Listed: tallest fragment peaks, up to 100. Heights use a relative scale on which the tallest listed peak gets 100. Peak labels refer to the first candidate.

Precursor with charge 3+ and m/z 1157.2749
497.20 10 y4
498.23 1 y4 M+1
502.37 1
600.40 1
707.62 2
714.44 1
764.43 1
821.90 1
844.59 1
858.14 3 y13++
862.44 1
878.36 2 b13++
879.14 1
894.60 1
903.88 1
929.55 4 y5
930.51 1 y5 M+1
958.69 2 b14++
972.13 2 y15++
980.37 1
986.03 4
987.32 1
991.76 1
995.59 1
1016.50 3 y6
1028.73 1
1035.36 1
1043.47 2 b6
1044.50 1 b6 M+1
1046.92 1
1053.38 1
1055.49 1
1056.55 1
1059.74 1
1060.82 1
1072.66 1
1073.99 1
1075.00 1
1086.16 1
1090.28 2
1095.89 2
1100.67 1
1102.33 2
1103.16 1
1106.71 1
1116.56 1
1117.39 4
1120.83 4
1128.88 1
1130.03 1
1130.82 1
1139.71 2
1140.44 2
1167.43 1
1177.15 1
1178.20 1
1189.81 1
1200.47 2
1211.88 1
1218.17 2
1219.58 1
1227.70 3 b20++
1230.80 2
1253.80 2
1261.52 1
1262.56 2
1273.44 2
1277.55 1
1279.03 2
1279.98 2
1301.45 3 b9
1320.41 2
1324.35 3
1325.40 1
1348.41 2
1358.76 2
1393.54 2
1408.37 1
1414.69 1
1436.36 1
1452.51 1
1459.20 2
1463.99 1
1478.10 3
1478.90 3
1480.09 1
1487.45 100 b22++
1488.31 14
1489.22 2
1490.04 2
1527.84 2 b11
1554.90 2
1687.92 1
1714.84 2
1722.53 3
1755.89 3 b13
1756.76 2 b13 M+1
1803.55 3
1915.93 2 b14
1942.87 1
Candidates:
1. (tmtpro)-MFMSELSGNIIDIC(cam)PVGALTSK(tmtpro)PYAF | 99%
Monoisotopic mass: 3468.7992 Da; Intensity explained: 51%; Cleavages seen: 8 of 25; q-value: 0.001; Precursor neutral mass: 3468.803 Da; Peptide ends: one end was not made by the enzyme

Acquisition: The sample was obtained from Homo sapiens. Proteolytic enzyme: trypsin. The peptide ions were fragmented by CID; the mass spectrometer was Orbitrap Eclipse. Expect fragment mass errors of up to 0.5 m/z.